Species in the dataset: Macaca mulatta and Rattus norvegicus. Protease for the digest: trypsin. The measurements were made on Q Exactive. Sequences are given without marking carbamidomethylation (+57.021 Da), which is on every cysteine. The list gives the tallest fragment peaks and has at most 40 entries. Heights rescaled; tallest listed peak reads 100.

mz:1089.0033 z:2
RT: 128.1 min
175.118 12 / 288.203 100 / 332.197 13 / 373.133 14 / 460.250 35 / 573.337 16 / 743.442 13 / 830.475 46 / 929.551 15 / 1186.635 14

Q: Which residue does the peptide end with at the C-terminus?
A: Arginine [R].

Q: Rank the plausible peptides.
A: ENEM[+15.9949]DENLEQVSGIIGN[+0.9840]LR
Match confidence: 99%
Next best: none

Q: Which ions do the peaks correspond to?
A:
y1: 175.12
y2: 288.20
b3: 373.13
y4: 460.25
y5: 573.34
y7: 743.44
y8: 830.48
y9: 929.55
y11: 1186.64

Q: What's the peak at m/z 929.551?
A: That's y9 at m/z 929.551, in other words the last 9 residues (VSGIIGNLR), charge 1+.

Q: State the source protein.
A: Synaptosomal-associated protein 25 (SNAP25, P60877, Macaca mulatta), residues 143 to 161 (other genes whose proteins hold it: 1).

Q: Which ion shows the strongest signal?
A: Peak m/z 288.203 -> y2: the last 2 residues (LR), charge 1+.

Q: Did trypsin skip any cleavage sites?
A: It has none.